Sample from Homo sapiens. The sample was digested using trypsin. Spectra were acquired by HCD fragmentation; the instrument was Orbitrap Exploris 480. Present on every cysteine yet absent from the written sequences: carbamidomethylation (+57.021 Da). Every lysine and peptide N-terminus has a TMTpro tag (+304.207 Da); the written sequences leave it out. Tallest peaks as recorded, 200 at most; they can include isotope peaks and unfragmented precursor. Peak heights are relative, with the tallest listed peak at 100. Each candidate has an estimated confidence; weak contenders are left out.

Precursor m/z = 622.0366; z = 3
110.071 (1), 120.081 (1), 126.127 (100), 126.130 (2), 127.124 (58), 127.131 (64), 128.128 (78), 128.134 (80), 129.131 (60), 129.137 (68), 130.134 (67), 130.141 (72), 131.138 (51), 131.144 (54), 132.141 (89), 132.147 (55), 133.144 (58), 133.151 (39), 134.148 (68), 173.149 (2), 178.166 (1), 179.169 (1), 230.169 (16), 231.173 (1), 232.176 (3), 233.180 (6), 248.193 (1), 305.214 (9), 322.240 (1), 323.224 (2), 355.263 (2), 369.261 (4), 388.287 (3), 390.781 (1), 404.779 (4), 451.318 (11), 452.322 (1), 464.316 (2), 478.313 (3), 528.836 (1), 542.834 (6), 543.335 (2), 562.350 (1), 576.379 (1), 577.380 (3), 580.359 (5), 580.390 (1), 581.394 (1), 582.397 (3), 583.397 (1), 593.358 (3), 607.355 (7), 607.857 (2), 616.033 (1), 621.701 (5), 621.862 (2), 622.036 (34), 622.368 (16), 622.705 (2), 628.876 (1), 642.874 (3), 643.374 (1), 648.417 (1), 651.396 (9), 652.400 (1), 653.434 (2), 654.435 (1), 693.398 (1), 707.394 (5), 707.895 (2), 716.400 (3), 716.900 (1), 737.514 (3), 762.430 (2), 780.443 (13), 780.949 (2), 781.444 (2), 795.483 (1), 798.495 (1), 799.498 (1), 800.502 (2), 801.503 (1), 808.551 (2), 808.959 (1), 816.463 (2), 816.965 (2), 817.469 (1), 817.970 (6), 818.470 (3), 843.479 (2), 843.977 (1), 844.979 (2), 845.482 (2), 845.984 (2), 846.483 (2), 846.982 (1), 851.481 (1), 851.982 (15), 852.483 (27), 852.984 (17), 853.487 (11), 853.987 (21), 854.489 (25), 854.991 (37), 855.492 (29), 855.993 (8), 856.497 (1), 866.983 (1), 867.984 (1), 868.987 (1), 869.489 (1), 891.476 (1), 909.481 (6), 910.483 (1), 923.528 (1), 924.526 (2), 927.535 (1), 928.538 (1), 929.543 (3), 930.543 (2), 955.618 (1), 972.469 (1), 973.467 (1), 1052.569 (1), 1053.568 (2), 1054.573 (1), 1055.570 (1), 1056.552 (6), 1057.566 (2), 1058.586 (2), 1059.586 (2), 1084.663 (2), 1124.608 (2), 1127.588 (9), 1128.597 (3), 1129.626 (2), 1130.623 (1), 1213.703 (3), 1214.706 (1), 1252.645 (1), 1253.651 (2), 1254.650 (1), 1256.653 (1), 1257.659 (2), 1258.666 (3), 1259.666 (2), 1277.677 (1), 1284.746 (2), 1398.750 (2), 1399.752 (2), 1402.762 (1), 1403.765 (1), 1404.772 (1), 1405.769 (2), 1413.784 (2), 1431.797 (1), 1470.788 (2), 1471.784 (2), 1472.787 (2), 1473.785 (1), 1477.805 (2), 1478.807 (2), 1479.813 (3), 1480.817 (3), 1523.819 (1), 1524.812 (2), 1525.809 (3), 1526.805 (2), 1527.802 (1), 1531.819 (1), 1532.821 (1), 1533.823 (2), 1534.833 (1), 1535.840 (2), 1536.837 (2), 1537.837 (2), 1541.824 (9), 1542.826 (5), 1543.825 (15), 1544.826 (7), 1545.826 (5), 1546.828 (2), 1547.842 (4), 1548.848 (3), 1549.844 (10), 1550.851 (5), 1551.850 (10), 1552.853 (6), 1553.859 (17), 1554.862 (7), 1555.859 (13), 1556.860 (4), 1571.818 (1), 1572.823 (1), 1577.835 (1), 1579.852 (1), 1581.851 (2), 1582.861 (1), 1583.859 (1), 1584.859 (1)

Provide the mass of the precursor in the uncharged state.
Multiplying (m/z − 1.00728) by 3 gives a neutral mass of 1863.088 Da.

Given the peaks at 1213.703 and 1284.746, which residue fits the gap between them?
The observed gap, 71.043, agrees with the residue mass of alanine (A), 71.037.

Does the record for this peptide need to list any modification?
No modifications to list.

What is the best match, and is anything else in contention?
KAFEEAEK
Est. probability: 99%

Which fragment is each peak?
imm F (120.081) | tag reporter (126.127) | tag reporter (126.130) | tag reporter (127.124) | tag reporter (127.131) | tag reporter (128.128) | tag reporter (128.134) | tag reporter (129.131) | tag reporter (129.137) | tag reporter (130.134) | tag reporter (130.141) | tag reporter (131.138) | tag reporter (131.144) | tag reporter (132.141) | tag reporter (132.147) | tag reporter (133.144) | tag reporter (133.151) | tag reporter (134.148) | whole tag (305.214) | b1++ (369.261) | b2++ (404.779) | y1 (451.318) | y1 13C (452.322) | b3++ (478.313) | b4++ (542.834) | b4++ 13C (543.335) | y2-H2O (562.350) | y2 (580.359) | b5++ (607.355) | b5++ 13C (607.857) | precursor-H2O+++ (616.033) | precursor+++ (622.036) | precursor+++ 13C (622.368) | precursor+++ 13C2 (622.705) | b6++ (642.874) | b6++ 13C (643.374) | y3 (651.396) | y3 13C (652.400) | b7++ (707.394) | b7++ 13C (707.895) | b1 (737.514) | y4-H2O (762.430) | y4 (780.443) | y4 13C (781.444) | b2 (808.551) | y5-H2O (891.476) | y5 (909.481) | y5 13C (910.483) | b3 (955.618) | y6 (1056.552) | b4 (1084.663) | y7 (1127.588) | y7 13C (1128.597) | b5 (1213.703) | b5 13C (1214.706) | b6 (1284.746) | b7 (1413.784)

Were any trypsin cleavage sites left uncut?
Number missed: 1, directly after K1.

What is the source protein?
Transitional endoplasmic reticulum ATPase (VCP, P55072), residues 288 to 295.

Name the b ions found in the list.
b1, b2, b3, b4, b5, b6 and b7.

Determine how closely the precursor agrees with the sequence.
From the calculated m/z, 622.0381, an error of -2.3 ppm follows.